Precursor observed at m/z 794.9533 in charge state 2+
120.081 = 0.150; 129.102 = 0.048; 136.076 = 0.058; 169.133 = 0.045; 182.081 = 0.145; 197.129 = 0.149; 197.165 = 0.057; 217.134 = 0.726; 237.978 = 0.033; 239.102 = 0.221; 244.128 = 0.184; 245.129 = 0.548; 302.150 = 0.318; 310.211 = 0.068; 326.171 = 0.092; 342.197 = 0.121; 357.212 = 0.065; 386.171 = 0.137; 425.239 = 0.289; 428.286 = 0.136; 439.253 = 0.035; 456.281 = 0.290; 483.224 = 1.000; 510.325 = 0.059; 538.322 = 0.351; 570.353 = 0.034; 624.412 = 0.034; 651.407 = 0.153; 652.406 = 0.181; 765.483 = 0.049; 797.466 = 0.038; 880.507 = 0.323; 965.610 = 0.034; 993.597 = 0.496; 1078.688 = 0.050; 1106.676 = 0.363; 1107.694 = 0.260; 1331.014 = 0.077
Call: KDVIPVIDLLPFGY
P(correct): 99%
Monoisotopic mass: 1587.8912 Da
Mass error: +0.5 ppm
Explained intensity: 89%
Backbone bonds with an ion: 10 of 13
Source protein: Large ribosomal subunit protein uL15 (BJF96_g8253, A0A2J8FAG5)
Position in protein: 96-109
Taxon: Verticillium dahliae
Order taken from the database: K1-D2, V3-I4, P5-V6
Fragment annotation: 120.081 (immonium F), 136.076 (immonium Y), 169.133 (int(PV-CO)), 182.081 (y1), 197.129 (int(PV)), 217.134 (int(PF-CO)), 239.102 (y2), 244.128 (b2), 245.129 (int(PF)), 302.150 (int(PFG)), 310.211 (int(VIP)), 326.171 (b3-NH3), 386.171 (y3), 425.239 (int(DVIP)), 428.286 (a4), 439.253 (b4-NH3), 456.281 (b4), 483.224 (y4), 538.322 (int(PVIDL)), 624.412 (a6), 651.407 (int(PVIDLL)), 652.406 (b6), 765.483 (b7), 880.507 (b8), 993.597 (b9), 1078.688 (a10), 1106.676 (b10)

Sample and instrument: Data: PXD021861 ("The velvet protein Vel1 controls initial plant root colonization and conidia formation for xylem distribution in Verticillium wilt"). Sample origin: Verticillium dahliae JR2. Conditions of this sample: strain: JR2; material: mycelium; medium: potato dextrose medium; time: 72 h growth; extract: GFP-Trap affinity pull-down. The peptides result from digestion with trypsin. Spectra were acquired on Q Exactive HF. Note that fragments of known charge are reported as if singly charged.